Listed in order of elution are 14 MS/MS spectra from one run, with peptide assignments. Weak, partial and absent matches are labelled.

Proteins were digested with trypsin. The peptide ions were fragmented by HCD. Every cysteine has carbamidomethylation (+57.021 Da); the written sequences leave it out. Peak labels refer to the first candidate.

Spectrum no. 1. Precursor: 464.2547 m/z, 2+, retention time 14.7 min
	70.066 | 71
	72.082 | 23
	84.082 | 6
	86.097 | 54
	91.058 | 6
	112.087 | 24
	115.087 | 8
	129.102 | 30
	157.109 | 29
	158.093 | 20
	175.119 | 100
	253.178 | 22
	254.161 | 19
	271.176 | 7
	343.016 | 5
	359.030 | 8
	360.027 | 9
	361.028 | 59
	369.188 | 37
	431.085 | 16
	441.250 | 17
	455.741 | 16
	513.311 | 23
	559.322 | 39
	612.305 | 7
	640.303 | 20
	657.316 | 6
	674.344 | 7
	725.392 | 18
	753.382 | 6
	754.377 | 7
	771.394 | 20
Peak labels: y1 = 175.119, y5 = 559.322, y6 = 674.344, y7 = 771.394, b2 = 254.161, b3 = 369.188, b6 = 640.303, b7 = 753.382, y1-H2O = 157.109, y1-NH3 = 158.093, y2-NH3 = 271.176, y6-NH3 = 657.316, y7-NH3 = 754.377, a6 = 612.305, a7 = 725.392, p-NH3(2+) = 455.741, imm. P = 70.066, imm. V = 72.082, imm. L/I = 86.097, imm. R-NH3 = 112.087
Best hit: RPDGS[+27.9949]VIR
Match confidence: probable, 85%
Calculated mass: 926.4934 Da | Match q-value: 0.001

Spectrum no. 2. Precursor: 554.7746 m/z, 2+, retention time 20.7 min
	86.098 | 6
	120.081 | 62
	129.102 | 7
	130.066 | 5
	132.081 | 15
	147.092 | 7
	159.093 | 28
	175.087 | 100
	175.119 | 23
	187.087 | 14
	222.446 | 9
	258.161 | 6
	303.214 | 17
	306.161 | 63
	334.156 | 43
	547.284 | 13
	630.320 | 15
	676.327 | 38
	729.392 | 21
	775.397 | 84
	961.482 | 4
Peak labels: y1 = 175.119, y2 = 303.214, y4 = 547.284, y5 = 676.327, y6 = 775.397, y7 = 961.482, b2 = 334.156, a2 = 306.161, imm. F = 120.081, imm. W = 159.093
Best hit: FWVES[+27.9949]EKR
Match confidence: probable, 85%
Calculated mass: 1107.5349 Da | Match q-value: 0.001

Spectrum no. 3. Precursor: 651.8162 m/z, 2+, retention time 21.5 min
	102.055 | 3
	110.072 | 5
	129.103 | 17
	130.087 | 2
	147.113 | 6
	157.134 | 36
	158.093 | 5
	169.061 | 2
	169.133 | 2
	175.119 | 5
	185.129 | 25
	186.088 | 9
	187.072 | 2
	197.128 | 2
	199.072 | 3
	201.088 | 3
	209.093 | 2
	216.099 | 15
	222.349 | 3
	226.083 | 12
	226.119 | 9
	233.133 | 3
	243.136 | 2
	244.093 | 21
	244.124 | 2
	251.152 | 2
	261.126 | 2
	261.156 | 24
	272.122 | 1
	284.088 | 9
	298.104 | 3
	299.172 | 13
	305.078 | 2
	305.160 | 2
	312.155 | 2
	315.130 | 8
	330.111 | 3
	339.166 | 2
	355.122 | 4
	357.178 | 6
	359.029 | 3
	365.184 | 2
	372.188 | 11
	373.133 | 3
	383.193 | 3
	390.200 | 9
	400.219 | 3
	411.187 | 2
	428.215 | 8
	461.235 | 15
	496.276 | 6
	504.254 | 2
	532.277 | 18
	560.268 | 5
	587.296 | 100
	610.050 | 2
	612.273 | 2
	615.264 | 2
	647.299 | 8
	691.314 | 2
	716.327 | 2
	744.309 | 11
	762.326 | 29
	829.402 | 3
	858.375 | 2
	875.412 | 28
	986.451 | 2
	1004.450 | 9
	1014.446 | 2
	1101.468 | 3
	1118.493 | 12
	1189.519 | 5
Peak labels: y1 = 147.113, y2 = 261.156, y7 = 762.326, y8 = 875.412, y9 = 1004.450, y10 = 1118.493, y11 = 1189.519, b2 = 185.129, b3 = 299.172, b4 = 428.215, y1-H2O = 129.103, y1-NH3 = 130.087, y7-H2O = 744.309, y8-NH3 = 858.375, y9-H2O = 986.451, y10-NH3 = 1101.468, b4-NH3 = 411.187, a2 = 157.134, a4 = 400.219, int. ANE = 315.130, int. NEL-H2O = 339.166, int. NEL = 357.178, int. DAAD = 373.133, imm. E = 102.055
Best hit: LANELT[+27.9949]DAADNK
Match confidence: probable, 85%
Calculated mass: 1301.6099 Da | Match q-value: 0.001

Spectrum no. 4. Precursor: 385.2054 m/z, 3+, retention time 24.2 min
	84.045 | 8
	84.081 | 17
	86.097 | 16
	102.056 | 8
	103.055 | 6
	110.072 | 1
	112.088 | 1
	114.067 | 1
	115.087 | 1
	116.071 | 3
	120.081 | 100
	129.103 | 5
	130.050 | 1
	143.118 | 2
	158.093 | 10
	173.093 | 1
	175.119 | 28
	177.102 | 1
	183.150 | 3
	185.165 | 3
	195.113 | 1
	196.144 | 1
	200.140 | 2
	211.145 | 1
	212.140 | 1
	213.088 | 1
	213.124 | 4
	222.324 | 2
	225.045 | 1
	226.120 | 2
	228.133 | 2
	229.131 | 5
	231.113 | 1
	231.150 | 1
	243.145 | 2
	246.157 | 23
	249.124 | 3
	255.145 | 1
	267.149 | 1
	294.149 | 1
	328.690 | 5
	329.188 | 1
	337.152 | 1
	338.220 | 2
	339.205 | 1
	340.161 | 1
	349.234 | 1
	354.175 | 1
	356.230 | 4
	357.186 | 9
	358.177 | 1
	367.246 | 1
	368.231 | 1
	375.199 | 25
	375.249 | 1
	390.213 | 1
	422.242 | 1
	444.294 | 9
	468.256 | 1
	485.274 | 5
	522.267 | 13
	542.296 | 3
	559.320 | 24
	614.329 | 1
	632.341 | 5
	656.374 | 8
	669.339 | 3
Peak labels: none
Best hit: not identified

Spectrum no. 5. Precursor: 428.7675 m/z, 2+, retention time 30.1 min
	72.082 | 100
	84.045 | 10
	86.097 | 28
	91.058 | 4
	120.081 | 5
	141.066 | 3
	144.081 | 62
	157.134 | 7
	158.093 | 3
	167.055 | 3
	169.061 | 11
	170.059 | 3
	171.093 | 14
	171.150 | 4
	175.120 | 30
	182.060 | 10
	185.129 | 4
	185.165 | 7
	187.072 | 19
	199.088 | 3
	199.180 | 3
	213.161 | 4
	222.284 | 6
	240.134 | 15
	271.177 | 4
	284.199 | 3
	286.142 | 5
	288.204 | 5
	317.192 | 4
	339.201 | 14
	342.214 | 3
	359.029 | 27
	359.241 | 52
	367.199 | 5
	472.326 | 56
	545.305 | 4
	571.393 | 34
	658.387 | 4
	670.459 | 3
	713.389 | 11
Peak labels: y1 = 175.120, y2 = 288.204, y3 = 359.241, y4 = 472.326, y5 = 571.393, y6 = 670.459, b2 = 187.072, b3 = 286.142, y1-NH3 = 158.093, y2-NH3 = 271.177, y3-NH3 = 342.214, b2-H2O = 169.061, b4-H2O = 367.199, int. IA-CO = 157.134, int. IA = 185.129, int. VI-CO = 185.165, int. VI = 213.161, int. VIA = 284.199, imm. V = 72.082, imm. E-H2O = 84.045, imm. L/I = 86.097
Best hit: EGVVIAIR
Match confidence: secure, 99%
Calculated mass: 855.5178 Da | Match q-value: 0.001

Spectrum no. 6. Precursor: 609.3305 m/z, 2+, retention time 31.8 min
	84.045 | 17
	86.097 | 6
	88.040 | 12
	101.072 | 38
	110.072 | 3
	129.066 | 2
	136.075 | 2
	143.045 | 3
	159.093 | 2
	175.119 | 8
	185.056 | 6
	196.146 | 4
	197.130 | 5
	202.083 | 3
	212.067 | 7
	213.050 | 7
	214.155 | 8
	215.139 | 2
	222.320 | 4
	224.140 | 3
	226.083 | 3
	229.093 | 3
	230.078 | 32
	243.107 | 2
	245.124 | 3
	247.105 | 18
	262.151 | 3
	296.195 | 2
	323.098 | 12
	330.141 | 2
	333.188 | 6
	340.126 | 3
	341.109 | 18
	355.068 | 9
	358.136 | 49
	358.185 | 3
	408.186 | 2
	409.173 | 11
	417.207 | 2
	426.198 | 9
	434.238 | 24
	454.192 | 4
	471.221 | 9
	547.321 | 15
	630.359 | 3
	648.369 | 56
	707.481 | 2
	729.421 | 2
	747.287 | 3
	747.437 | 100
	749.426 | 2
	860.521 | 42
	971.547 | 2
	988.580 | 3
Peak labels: y1 = 175.119, y2 = 262.151, y3 = 333.188, y4 = 434.238, y5 = 547.321, y6 = 648.369, y7 = 747.437, y8 = 860.521, y9 = 988.580, b2 = 230.078, b3 = 358.136, b4 = 471.221, y2-NH3 = 245.124, y4-NH3 = 417.207, y6-H2O = 630.359, y7-H2O = 729.421, y9-NH3 = 971.547, b2-H2O = 212.067, b2-NH3 = 213.050, b3-H2O = 340.126, b3-NH3 = 341.109, b4-NH3 = 454.192, a2 = 202.083, a3 = 330.141, int. TL-H2O = 197.130, int. TL = 215.139, imm. Q-NH3 = 84.045, imm. L/I = 86.097, imm. Q = 101.072
Best hit: NN[+0.9840]QLVTLTASR
Match confidence: uncertain, 55%
Next best: N[+0.9840]NQLVTLTASR (uncertain, 40%)
The fragments leave the site open.

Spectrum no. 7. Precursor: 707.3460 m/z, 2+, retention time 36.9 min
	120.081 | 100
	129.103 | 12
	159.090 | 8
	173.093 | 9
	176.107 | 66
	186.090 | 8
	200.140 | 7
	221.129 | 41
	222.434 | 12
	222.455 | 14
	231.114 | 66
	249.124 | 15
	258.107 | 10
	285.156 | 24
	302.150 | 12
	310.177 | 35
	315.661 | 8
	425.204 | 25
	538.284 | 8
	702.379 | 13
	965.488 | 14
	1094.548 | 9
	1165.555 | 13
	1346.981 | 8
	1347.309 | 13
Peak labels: y2 = 310.177, y3 = 425.204, y4 = 538.284, y8 = 965.488, y9 = 1094.548, y10 = 1165.555, b2 = 249.124, y1-H2O = 129.103, b2-H2O = 231.114, b3-H2O = 302.150, a2 = 221.129, int. TA = 173.093, int. AEG = 258.107, int. GVQ = 285.156, imm. F = 120.081
Best hit: FTAEGVQE[+14.0157]IDYK
Match confidence: favoured, 80%

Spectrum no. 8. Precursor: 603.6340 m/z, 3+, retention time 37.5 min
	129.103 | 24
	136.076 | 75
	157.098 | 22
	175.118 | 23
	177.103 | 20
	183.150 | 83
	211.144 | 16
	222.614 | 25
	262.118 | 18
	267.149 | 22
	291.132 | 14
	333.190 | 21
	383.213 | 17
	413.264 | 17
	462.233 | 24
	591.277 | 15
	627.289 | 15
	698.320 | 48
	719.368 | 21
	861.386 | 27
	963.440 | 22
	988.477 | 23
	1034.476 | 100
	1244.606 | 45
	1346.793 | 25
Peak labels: y1 = 175.118, y3 = 333.190, y4 = 462.233, y5 = 591.277, y6 = 719.368, y8 = 963.440, y9 = 1034.476, y11 = 1244.606, b2 = 157.098, y4-H2O(2+) = 222.614, a2 = 129.103, int. PI-CO = 183.150, int. PI = 211.144, int. FN = 262.118
Best hit: VGFFNPIAS[+27.9949]EKEEGTR
Match confidence: probable, 90%
Calculated mass: 1807.8741 Da | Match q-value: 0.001

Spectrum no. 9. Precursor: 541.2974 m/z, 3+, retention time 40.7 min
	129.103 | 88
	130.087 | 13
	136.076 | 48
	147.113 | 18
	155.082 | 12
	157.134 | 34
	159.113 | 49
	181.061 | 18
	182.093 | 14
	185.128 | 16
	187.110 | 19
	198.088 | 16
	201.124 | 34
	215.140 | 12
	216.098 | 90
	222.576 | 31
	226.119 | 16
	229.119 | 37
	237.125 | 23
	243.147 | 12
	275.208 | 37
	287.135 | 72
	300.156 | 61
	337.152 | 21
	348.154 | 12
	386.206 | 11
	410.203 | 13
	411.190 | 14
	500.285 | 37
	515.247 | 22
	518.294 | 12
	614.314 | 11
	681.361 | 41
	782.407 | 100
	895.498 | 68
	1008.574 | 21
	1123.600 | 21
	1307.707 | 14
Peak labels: y1 = 147.113, y2 = 275.208, y4 = 518.294, y5 = 681.361, y6 = 782.407, y7 = 895.498, y8 = 1008.574, y9 = 1123.600, y11 = 1307.707, b2 = 187.110, b4 = 386.206, b6 = 614.314, y1-H2O = 129.103, y1-NH3 = 130.087, y4-H2O = 500.285, a2 = 159.113, int. AL-CO = 157.134, int. AL = 185.128, int. SQ-H2O = 198.088, int. LD-CO = 201.124, int. LT = 215.140, int. SQ = 216.098, int. LD = 229.119, int. NK = 243.147, int. SQA = 287.135, int. ALD = 300.156, imm. Y = 136.076
Best hit: VSQALDILTYT[+27.9949]NKK
Match confidence: probable, 85%
Calculated mass: 1620.8723 Da | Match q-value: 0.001

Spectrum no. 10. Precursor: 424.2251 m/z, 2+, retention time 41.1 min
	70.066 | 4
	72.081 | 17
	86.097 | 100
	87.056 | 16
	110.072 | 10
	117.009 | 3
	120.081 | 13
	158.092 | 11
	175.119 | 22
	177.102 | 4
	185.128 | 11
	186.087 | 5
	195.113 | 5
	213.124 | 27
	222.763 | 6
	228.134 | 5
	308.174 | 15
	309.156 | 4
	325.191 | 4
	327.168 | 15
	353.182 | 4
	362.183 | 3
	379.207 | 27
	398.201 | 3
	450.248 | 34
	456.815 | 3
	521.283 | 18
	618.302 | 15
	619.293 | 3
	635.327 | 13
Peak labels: y1 = 175.119, y3 = 379.207, y4 = 450.248, y5 = 521.283, y6 = 635.327, b2 = 213.124, b3 = 327.168, b4 = 398.201, y1-NH3 = 158.092, y3-NH3 = 362.183, y6-NH3 = 618.302, b2-H2O = 195.113, b3-H2O = 309.156, a2 = 185.128, int. NA = 186.087, int. LN = 228.134, imm. L/I = 86.097, imm. N = 87.056, imm. F = 120.081
Best hit: [+27.9949]-ALNAAGFR
Match confidence: probable, 85%
Calculated mass: 846.4348 Da | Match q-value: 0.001

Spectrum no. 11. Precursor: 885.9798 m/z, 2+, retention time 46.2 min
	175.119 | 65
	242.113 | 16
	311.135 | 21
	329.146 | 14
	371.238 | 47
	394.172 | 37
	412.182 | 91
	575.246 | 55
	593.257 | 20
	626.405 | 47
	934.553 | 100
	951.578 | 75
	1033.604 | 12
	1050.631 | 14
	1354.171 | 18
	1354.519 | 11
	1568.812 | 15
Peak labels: y1 = 175.119, y3 = 371.238, y5 = 626.405, y8 = 951.578, y9 = 1050.631, b3 = 242.113, b4 = 329.146, b6 = 593.257, y8-NH3 = 934.553, y9-NH3 = 1033.604, b4-H2O = 311.135, b5-H2O = 412.182, b6-H2O = 575.246
Best hit: [+27.9949]-VGGSTYQVPVEVRPVR
Match confidence: probable, 90%
Calculated mass: 1769.9424 Da | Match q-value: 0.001

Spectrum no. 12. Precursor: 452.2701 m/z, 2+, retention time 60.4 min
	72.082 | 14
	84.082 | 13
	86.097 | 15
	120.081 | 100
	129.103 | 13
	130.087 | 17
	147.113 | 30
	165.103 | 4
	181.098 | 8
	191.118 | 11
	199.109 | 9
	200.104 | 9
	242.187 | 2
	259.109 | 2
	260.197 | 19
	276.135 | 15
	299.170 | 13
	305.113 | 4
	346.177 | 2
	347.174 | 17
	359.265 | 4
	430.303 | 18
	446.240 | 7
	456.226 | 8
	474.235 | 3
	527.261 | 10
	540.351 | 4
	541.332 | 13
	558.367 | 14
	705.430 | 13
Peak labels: y1 = 147.113, y2 = 260.197, y3 = 359.265, y4 = 430.303, y5 = 558.367, y6 = 705.430, b2 = 199.109, b3 = 346.177, b4 = 474.235, y1-H2O = 129.103, y1-NH3 = 130.087, y2-H2O = 242.187, y5-NH3 = 541.332, b2-H2O = 181.098, b4-H2O = 456.226, b5-H2O = 527.261, a4 = 446.240, int. QA = 200.104, int. FQ = 276.135, int. QAV = 299.170, int. AFQ = 347.174, imm. V = 72.082, imm. K-NH3 = 84.082, imm. L/I = 86.097, imm. F = 120.081
Best hit: [+27.9949]-VAFQAVIK
Match confidence: probable, 85%
Calculated mass: 902.5226 Da | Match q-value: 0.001

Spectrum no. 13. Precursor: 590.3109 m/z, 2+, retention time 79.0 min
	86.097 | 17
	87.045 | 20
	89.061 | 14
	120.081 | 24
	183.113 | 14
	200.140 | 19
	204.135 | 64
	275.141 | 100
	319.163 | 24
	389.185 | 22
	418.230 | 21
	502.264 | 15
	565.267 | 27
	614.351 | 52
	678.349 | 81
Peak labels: y2 = 204.135, y3 = 319.163, y4 = 418.230, y5 = 565.267, y6 = 678.349, b2 = 275.141, b3 = 389.185, b4 = 502.264, y6-CH4SO = 614.351, imm. L/I = 86.097, imm. F = 120.081
Best hit: [+27.9949]-FVNILM[+15.9949]VDGK
Match confidence: probable, 90%
Calculated mass: 1178.6005 Da | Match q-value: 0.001

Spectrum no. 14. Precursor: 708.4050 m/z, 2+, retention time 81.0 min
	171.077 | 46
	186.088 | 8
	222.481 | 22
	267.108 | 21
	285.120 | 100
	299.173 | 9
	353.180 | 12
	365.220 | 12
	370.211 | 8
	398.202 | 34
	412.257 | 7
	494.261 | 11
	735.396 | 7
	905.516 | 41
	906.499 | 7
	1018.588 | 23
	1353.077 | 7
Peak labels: y3 = 365.220, y4 = 494.261, y6 = 735.396, y8 = 905.516, y9 = 1018.588, b2 = 171.077, b3 = 285.120, b4 = 398.202, b3-H2O = 267.108, a4 = 370.211, int. AN = 186.088, int. ANI = 299.173, int. ANII = 412.257
Best hit: [+27.9949]-AANIIGIQIEFAK
Match confidence: favoured, 80%